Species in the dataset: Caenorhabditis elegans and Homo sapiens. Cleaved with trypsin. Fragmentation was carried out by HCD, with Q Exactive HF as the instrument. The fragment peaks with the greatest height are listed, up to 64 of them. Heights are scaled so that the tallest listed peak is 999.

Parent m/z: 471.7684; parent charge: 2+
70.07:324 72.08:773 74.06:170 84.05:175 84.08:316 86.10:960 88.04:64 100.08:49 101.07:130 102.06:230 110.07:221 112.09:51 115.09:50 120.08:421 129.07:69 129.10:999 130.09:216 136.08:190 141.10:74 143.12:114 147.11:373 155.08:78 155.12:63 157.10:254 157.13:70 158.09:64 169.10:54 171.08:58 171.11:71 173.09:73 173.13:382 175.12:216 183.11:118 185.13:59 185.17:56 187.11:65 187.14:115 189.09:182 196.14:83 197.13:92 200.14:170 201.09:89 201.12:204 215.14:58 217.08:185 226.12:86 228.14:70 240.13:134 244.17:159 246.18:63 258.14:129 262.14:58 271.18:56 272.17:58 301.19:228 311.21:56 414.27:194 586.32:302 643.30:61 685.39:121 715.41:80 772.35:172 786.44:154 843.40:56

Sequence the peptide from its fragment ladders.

Charge 2+ and m/z 471.7684 put the neutral mass of the precursor at 941.522 Da.

We read the y series from the C-terminus, starting from water plus a proton (19.018):
y1 147.11: +128.09 = K
y2 244.17: +97.06 = P
y3 301.19: +57.02 = G
y4 414.27: +113.08 = L/I
y6 586.32: +172.05 = a gap that could be D + G
y7 685.39: +99.07 = V
y8 786.44: +101.05 = T
Intact peptide (MH+) less the final y ion: 156.09 = a gap that could be R, or G + V

The b ladder begins at 1.007 (a proton) and is read from the N-terminus:
b? 157.10: +156.09 = a gap that could be R, or G + V
b? 258.14: +101.04 = T

From these steps alone: <gap 156.09>TV<gap 172.05>LGPK. Read L as L or I.

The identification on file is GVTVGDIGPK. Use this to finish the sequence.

GV accounts for the 156.09 gap (calc. 156.090).
GD accounts for the 172.05 gap (calc. 172.048).
The peptide's calculated mass is 941.518 Da.

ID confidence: near certain
Peak labels:
m/z 70.07: immonium P
m/z 72.08: immonium V
m/z 74.06: immonium T
m/z 84.08: immonium K-NH3
m/z 86.10: immonium L/I
m/z 88.04: immonium D
m/z 129.10: a2
m/z 130.09: y1-NH3
m/z 143.12: int IG-CO
m/z 147.11: y1
m/z 155.08: int GP
m/z 157.10: b2
m/z 171.11: int IG
m/z 173.13: int VT-CO
m/z 183.11: int VT-H2O
m/z 201.12: int VT
m/z 240.13: b3-H2O
m/z 244.17: y2
m/z 258.14: b3
m/z 301.19: y3
m/z 414.27: y4
m/z 586.32: y6
m/z 685.39: y7
m/z 786.44: y8